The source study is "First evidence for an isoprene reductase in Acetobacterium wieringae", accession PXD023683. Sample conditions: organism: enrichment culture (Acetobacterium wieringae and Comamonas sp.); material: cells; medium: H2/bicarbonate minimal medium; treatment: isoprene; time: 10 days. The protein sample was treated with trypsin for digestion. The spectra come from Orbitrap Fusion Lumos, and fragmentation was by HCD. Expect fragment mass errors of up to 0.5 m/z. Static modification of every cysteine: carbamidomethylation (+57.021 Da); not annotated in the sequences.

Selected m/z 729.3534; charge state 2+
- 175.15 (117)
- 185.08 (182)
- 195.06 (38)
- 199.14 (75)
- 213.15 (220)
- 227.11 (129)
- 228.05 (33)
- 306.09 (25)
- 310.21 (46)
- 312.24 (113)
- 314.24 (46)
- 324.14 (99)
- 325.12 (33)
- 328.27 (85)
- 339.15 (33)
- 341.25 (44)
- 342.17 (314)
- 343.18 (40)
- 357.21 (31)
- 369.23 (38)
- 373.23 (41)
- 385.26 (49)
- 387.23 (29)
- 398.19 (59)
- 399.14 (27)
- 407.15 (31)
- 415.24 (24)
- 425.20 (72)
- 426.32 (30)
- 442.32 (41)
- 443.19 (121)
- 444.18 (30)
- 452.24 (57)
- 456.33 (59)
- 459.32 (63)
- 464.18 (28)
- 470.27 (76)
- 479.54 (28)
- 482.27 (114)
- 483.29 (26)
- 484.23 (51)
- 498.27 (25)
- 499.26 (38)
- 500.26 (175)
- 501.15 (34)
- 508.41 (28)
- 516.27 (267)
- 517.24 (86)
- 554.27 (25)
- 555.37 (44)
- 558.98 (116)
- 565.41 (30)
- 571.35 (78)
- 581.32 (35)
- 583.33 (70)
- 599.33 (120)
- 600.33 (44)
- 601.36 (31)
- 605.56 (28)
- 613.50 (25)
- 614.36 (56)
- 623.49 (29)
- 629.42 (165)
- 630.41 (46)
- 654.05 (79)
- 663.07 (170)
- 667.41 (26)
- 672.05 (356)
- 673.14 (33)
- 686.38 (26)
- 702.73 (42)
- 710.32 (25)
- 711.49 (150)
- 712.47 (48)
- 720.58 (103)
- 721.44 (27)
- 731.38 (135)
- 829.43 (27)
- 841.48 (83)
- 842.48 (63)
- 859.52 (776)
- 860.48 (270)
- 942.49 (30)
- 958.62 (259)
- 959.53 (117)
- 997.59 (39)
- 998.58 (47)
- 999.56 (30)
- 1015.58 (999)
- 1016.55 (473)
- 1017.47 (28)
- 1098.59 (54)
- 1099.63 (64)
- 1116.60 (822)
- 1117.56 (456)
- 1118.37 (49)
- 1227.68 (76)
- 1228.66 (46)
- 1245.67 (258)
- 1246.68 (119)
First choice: DPETGVETLGFHR
Estimated probability: 0.99
Elemental formula: C63H96N18O22
Precursor error: -1.7 ppm
Intensity explained: 78%
Residues the ladder does not order: E7-T8
Ions assigned:
175.15: y1 +R
312.24: y2 +H
459.32: y3 +F
516.27: y4 +G
629.42: y5 +L
859.52: y7 +ET
958.62: y8 +V
1015.58: y9 +G
1116.60: y10 +T
558.98: y10 2+
1245.67: y11 +E
672.05: y12 2+ +P
213.15: b2 +DP
342.17: b3 +E
443.19: b4 +T
500.26: b5 +G
599.33: b6 +V
829.43: b8 +ET
942.49: b9 +L
442.32: y3-NH3
498.27: y4-H2O
841.48: y7-H2O
997.59: y9-H2O
998.58: y9-NH3
1098.59: y10-H2O
1099.63: y10-NH3
1227.68: y11-H2O
663.07: y12-H2O 2+
195.06: b2-H2O
324.14: b3-H2O
425.20: b4-H2O
482.27: b5-H2O
581.32: b6-H2O
710.32: b7-H2O
185.08: a2
314.24: a3
415.24: a4
571.35: a6
720.58: precursor-H2O 2+
444.18: b4 13C
483.29: b5-H2O 13C
501.15: b5 13C
517.24: y4 13C
600.33: b6 13C
630.41: y5 13C
860.48: y7 13C
959.53: y8 13C
1016.55: y9 13C
1117.56: y10 13C
1246.68: y11 13C